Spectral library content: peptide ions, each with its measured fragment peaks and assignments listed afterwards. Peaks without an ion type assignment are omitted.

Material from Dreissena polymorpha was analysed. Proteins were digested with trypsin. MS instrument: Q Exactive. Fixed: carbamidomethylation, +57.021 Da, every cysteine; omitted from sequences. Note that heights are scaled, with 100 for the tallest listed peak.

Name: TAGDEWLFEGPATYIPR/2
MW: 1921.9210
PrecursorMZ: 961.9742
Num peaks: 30
136.076 19 Y immonium
145.097 7 a2
159.091 15 W immonium
173.092 13 b2
175.119 16 y1
244.092 8 int(AGD)
255.146 6 y2-NH3
272.172 41 y2
288.134 24 int(EW-CO)
302.098 8 int(GDE)
316.128 6 int(EW)
345.140 10 b4
385.256 8 y3
456.172 12 b5-H2O
474.181 8 b5
548.322 7 y4
632.268 5 a6
642.246 10 b6-H2O
649.367 6 y5
660.264 7 b6
755.330 7 b7-H2O
773.346 7 b7
817.457 26 y7
874.480 82 y8
985.505 5 y9-H2O
1003.520 46 y9
1150.588 100 y10
1263.673 55 y11
1449.754 23 y12
1578.799 6 y13
Match confidence: 90%